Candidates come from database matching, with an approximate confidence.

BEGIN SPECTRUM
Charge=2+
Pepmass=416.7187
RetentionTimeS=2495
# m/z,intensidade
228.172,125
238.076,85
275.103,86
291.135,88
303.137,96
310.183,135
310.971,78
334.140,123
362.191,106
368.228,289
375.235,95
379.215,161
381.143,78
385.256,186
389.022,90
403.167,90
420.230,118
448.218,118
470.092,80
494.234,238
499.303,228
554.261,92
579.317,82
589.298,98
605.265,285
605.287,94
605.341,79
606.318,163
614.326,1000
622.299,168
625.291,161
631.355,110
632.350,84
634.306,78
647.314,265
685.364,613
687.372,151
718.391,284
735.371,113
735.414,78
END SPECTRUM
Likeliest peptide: FADNPIR, 0.99
Mods: none
Elemental formula: C37H57N11O11
Precursor mass error: -1.3 ppm
Intensity explained: 36%
Neutral mass: 831.423 Da
Order not fixed by the main ion series: P5-R7
Labelled peaks: 385.256 [y(3)], 499.303 [y(4)], 614.326 [y(5)], 685.364 [y(6)], 334.140 [b(3)], 368.228 [y(3)-NH3]

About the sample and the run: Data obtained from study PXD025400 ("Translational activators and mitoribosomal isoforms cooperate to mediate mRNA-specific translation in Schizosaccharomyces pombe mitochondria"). Species sampled: Schizosaccharomyces pombe 927. Conditions of this sample: material: mitochondria; extract: anti-cMyc immunoprecipitate. The protease here was trypsin. These spectra were measured on timsTOF Pro.